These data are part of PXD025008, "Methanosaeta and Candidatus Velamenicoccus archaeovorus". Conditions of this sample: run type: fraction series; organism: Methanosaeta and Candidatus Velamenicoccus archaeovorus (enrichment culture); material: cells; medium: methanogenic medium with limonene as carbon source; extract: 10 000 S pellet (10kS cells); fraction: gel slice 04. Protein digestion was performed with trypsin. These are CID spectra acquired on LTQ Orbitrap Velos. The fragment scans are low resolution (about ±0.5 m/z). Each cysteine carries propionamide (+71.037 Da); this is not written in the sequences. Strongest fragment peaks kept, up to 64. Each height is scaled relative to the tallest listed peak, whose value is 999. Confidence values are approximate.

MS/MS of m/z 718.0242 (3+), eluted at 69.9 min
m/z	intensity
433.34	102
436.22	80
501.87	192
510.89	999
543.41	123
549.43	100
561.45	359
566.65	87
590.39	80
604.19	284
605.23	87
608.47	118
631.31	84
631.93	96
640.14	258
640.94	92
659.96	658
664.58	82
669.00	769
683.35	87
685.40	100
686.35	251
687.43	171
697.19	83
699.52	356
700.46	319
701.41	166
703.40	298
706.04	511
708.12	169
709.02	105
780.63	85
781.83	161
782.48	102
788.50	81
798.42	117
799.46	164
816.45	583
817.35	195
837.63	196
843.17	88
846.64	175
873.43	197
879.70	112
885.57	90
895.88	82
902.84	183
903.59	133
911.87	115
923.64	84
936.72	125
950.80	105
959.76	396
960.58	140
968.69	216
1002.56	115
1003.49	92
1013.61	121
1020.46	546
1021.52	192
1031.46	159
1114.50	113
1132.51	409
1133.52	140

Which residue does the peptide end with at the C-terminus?
K, that is, lysine.

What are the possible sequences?
SEIMELLGSATPGFGTQAQSK (0.99)

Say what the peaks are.
mz,ion
433.34,y4
923.64,y9
1020.46,y10
510.89,y10²⁺
669.00,y14²⁺
781.83,y16²⁺
846.64,y17²⁺
911.87,y18²⁺
968.69,y19²⁺
590.39,b5
703.40,b6
816.45,b7
873.43,b8
1031.46,b10
1132.51,b11
895.88,b18²⁺
685.40,b6-H2O
798.42,b7-H2O
561.45,y5 or y11²⁺
959.76,b19²⁺ or y19-H2O²⁺
817.35,b7 M+1
1021.52,y10 M+1
1133.52,b11 M+1